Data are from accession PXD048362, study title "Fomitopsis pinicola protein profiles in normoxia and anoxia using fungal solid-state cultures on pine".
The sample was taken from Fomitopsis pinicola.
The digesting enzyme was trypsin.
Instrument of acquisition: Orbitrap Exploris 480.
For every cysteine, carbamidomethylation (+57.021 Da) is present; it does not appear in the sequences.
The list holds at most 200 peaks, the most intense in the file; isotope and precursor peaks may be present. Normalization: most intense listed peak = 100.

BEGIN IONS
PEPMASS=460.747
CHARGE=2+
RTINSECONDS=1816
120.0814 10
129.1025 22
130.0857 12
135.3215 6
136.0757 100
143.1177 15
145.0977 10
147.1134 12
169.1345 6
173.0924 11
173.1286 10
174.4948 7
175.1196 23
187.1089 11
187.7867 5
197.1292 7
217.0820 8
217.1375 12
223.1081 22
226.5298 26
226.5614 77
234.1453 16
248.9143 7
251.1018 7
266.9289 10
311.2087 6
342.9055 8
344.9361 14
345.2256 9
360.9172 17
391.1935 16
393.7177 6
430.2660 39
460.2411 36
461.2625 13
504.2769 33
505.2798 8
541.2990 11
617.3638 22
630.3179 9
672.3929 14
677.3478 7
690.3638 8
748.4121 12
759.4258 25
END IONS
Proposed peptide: ATMIITDR (confidence 75%); ATMLITDR (confidence 25%)
These differ only by I and L, which have the same mass.
Identified fragments, assuming the first: 145.0977 -> a2; 173.0924 -> b2; 175.1196 -> y1; 391.1935 -> y3; 504.2769 -> y4; 505.2798 -> y4 13C; 617.3638 -> y5; 748.4121 -> y6